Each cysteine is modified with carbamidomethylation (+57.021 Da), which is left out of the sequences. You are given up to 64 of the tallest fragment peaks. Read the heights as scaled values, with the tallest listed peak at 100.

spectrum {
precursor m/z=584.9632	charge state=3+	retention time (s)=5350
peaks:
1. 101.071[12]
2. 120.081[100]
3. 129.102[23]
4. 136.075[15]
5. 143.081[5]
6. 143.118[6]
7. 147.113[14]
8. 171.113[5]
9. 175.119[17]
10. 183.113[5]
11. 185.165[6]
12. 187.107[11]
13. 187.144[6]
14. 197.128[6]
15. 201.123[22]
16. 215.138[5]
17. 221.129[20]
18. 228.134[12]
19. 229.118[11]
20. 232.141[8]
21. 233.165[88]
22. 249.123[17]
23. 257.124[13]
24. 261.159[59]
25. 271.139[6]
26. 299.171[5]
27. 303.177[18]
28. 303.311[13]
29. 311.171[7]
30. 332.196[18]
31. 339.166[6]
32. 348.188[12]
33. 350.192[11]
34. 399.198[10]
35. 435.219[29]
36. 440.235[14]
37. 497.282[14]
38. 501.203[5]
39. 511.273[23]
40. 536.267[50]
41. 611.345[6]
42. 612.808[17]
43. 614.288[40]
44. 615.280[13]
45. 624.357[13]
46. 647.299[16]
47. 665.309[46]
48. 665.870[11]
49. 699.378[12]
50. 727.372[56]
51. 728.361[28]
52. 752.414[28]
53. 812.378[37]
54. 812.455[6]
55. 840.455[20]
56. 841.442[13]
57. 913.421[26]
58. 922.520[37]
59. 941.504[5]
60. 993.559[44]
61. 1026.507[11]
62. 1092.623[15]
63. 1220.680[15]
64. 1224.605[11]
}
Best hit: NDRDLILTFETSSGGK
Estimated probability: 99%
Molecular formula: C74H121N21O28
Calculated monoisotopic mass: 1751.8690 Da
Measured neutral mass: 1751.868 Da
Annotated peaks: 120.081 F immonium; 129.102 y1-H2O; 147.113 y1; 187.107 y2-NH3; 187.144 int(LT-CO); 197.128 int(LT-H2O); 201.123 int(DL-CO); 215.138 int(LT); 221.129 int(TF-CO); 229.118 int(DL); 249.123 int(TF); 261.159 y3; 348.188 y4; 435.219 y5; 501.203 b4; 536.267 y6; 614.288 b5; 647.299 y7-H2O; 665.309 y7; 699.378 a6; 727.372 b6; 812.378 y8; 840.455 b7; 913.421 y9; 941.504 b8; 1026.507 y10

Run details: Enzyme: trypsin. The measurements were made on Q Exactive HF.